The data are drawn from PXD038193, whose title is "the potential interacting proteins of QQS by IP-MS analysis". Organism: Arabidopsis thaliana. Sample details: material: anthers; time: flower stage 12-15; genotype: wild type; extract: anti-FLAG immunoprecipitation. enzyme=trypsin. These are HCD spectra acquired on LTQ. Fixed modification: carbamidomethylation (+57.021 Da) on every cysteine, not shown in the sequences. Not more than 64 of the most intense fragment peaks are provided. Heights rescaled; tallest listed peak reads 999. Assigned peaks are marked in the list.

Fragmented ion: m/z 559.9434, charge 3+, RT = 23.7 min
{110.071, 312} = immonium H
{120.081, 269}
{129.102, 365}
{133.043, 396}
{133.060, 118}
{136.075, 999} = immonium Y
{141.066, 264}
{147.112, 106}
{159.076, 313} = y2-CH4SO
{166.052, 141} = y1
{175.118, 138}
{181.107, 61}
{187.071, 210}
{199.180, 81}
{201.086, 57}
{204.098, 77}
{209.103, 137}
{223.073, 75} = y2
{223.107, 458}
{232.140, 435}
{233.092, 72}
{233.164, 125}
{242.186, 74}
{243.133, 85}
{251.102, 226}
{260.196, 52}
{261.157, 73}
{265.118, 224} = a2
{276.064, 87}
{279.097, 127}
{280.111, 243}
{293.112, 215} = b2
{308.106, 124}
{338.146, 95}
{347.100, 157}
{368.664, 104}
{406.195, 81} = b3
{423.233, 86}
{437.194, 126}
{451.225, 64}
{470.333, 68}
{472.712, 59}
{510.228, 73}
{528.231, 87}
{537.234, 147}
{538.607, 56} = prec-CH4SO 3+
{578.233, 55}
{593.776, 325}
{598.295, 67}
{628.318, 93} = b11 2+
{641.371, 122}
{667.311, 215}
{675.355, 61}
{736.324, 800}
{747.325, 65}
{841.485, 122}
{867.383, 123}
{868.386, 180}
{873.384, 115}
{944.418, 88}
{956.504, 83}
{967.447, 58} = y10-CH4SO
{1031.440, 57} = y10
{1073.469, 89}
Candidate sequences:
- YELLKPTSEHGVTGM[Oxidation] | 0.75
Neutral mass: 1676.808 Da